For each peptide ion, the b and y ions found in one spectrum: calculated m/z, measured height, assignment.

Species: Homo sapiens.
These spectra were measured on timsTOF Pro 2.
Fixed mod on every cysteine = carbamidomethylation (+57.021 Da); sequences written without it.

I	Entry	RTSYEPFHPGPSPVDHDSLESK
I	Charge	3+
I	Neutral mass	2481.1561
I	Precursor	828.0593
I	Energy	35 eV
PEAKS
234.145:6625 y2|509.741:9530 b8++|
637.294:4443 b5|732.852:6367 y14++|
734.347:7651 b6|776.881:5727 b14++|
801.381:3974 y15++|815.389:4956 y7|
881.415:7563 b7|923.442:5810 y17++|
930.416:1965 y8|1018.474:9999 b8|
1367.644:2435 y13
END

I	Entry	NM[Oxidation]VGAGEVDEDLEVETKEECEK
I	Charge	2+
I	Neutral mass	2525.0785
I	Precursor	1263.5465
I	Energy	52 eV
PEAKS
489.213:3012 b5|565.229:9999 y4|
675.277:3493 b7|889.372:6083 b9|
923.414:6205 y7|1133.442:6025 b11|
1280.568:3916 y10
END

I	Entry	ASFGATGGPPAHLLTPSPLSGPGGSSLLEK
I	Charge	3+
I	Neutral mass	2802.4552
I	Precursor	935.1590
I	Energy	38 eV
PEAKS
434.203:5073 b5|535.251:8754 b6|
689.859:9999 b15++|713.383:7363 y15++|
887.483:4030 y9|944.505:7460 y10|
1031.537:7314 y11|1106.602:8110 y23++|
1144.621:5971 y12|1185.637:5224 y25++
END

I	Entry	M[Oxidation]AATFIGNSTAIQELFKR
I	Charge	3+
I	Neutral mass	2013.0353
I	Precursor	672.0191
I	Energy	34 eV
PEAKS
450.282:6591 y3|502.798:9159 y8++|
538.233:4301 b5|651.317:2346 b6|
653.859:9945 y11++|682.370:9999 y12++|
692.409:6982 y5|738.912:8153 y13++|
820.468:5922 y6|862.970:6650 y15++|
898.489:6254 y16++|933.552:4414 y7|
1081.498:6425 b11|1105.636:7206 y9|
1192.668:7094 y10|1194.582:4414 b12
END

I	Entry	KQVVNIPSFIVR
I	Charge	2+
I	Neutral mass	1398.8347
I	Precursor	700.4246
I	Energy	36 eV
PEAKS
257.161:4624 b2|274.187:7084 y2|
356.229:8544 b3|387.271:5375 y3|
455.298:6030 b4|569.341:3166 b5|
621.372:5073 y5|682.425:6381 b6|
718.425:4472 y6|831.509:4170 y7|
945.552:4472 y8|1044.620:9999 y9|
1126.662:4875 b10|1143.688:5278 y10|
1225.730:3466 b11|1271.747:2362 y11
END

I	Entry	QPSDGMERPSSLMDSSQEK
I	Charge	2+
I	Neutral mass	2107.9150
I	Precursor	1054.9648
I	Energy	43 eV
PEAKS
404.214:8319 y3|578.278:9999 y5|
616.240:8656 b6|824.345:4873 y7|
901.383:9325 b8|937.430:6469 y8|
1208.546:9325 y11
END

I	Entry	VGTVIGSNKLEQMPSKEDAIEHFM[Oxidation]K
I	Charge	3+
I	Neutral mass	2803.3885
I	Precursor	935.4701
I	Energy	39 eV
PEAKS
357.213:5971 b4|470.297:4753 b5|
527.319:4904 b6|568.258:3003 y9++|
632.306:9999 y10++|853.897:8705 y14++|
856.489:3955 b9|969.573:3574 b10|
1098.615:5322 b11|1168.057:4487 y20++|
1224.599:5815 y21++
END

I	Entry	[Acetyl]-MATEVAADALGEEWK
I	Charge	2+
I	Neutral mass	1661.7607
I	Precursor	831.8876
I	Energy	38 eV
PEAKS
574.254:7665 b5|648.299:5722 y5|
761.383:7553 y6|831.355:9999 b8|
832.420:5224 y7|1018.484:7553 y9|
1089.521:5834 y10|1188.589:4389 y11|
1317.632:7446 y12
END

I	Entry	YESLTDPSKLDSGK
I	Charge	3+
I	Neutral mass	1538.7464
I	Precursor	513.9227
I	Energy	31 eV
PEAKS
204.134:1089 y2|291.166:1894 y3|
293.113:1944 b2|367.706:961 y7++|
380.145:1573 b3|406.193:1467 y4|
416.232:3105 y8++|473.746:2236 y9++|
519.277:3747 y5|524.269:1703 y10++|
580.812:3034 y11++|594.277:826 b5|
624.328:4394 y12++|625.301:548 b11++|
647.372:3867 y6|688.849:2386 y13++|
709.304:299 b6|734.404:1695 y7|
831.457:9999 y8|946.484:2002 y9|
1047.532:1610 y10|1160.616:420 y11
END

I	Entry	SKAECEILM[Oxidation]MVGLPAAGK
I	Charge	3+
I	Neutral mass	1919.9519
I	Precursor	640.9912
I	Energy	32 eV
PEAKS
539.749:9999 b9++|576.245:5766 b5|
613.367:7114 y7|818.371:4907 b7|
931.455:7363 b8|1078.491:6132 b9
END

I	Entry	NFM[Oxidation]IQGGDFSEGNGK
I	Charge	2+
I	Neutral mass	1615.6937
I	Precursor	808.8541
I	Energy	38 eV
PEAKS
262.119:4960 b2|318.177:6171 y3|
375.199:8515 y4|409.154:6952 b3|
504.241:5507 y5|522.238:4570 b4|
591.273:5585 y6|650.297:5039 b5|
707.318:9999 b6|738.342:3750 y7|
764.340:4375 b7|853.369:3476 y8|
879.367:3398 b8|910.390:3047 y9|
967.412:4609 y10|1026.435:4375 b9|
1095.470:6132 y11|1208.554:2539 y12|
1242.510:4492 b11|1355.590:1797 y13
END

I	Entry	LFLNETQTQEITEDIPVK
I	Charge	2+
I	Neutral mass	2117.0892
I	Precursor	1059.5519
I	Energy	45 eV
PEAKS
261.160:8632 b2|343.234:9882 y3|
374.244:5952 b3|456.318:9999 y4|
617.329:4702 b5|700.388:4226 y6|
801.435:4167 y7|846.436:9286 b7|
914.519:8036 y8|1043.562:8095 y9|
1204.584:3332 b10|1272.668:8691 y11|
1317.668:5893 b11
END

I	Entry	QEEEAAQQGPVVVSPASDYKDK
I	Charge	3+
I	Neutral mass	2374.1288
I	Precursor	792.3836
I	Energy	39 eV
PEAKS
258.108:2138 b2|387.151:3669 b3|
462.227:3613 y8++|505.743:3208 y9++|
516.194:4191 b4|555.277:2052 y10++|
587.231:3930 b5|604.812:4912 y11++|
658.268:3266 b6|668.325:3757 y5|
702.872:4045 y13++|731.383:3698 y14++|
755.357:2861 y6|786.326:2312 b7|
795.412:2832 y15++|826.394:1503 y7|
859.441:3034 y16++|894.960:3266 y17++|
914.385:2600 b8|923.447:3296 y8|
930.479:7284 y18++|971.406:2369 b9|
1010.479:4912 y9|1059.521:9999 y20++|
1109.547:1849 y10|1167.528:2168 b11|
1208.616:2485 y11
END

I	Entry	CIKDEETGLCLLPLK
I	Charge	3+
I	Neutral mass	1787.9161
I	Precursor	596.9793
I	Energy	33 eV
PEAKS
274.122:5014 b2|357.250:9999 y3|
402.217:2549 b3|467.203:4482 b8++|
470.334:3752 y4|507.804:3305 y9++|
517.244:3249 b4|583.418:4006 y5|
603.760:2185 b10++|646.286:1737 b5|
660.302:4033 b11++|743.448:8236 y6|
758.408:2632 y13++|775.329:3864 b6|
856.532:3110 y7|876.377:2101 b7|
913.554:3894 y8|933.398:3669 b8|
1014.602:2998 y9|1046.482:4902 b9|
1319.597:3474 b11
END